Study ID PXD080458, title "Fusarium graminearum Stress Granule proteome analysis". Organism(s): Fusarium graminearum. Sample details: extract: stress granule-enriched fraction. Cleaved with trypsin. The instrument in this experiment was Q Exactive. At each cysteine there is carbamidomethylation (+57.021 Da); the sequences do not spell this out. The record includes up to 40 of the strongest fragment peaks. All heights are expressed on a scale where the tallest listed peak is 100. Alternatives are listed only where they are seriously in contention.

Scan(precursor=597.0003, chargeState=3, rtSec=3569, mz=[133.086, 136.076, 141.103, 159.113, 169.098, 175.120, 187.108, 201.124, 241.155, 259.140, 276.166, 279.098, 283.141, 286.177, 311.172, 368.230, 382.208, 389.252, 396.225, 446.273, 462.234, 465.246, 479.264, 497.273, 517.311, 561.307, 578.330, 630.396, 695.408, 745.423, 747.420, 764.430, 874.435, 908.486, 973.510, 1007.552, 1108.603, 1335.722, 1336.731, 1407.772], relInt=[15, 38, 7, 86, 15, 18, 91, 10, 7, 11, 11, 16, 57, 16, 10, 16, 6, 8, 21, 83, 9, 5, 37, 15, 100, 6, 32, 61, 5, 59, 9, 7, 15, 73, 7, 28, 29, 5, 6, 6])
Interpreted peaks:
175.12,y1
276.17,y2
389.25,y3
446.27,y4
517.31,y5
630.40,y6
745.42,y7
908.49,y8
1007.55,y9
1108.60,y10
1335.72,y12
187.11,b2
286.18,b3
259.14,y2-NH3
169.10,b2-H2O
764.43,b8-H2O
159.11,a2
201.12,TV internal
279.10,YD internal
283.14,PAN internal
382.21,VPAN internal
396.23,PANL internal
497.27,PANLT internal
136.08,imm. Y
1336.73,y12 isotope
Interpretation: SVVPANLTVYDIAGLTR (prob. 0.99)
Formula: C80H133N21O25
Monoisotopic mass: 1787.9781 Da
Protein: Obg-like ATPase homolog (FUG_LOCUS477358, A0A4E9EI42)
Taxon: Gibberella zeae
Neutral mass: 1787.979 Da
Order not shown by the fragments: S1-V2, P4-A5, N6-L7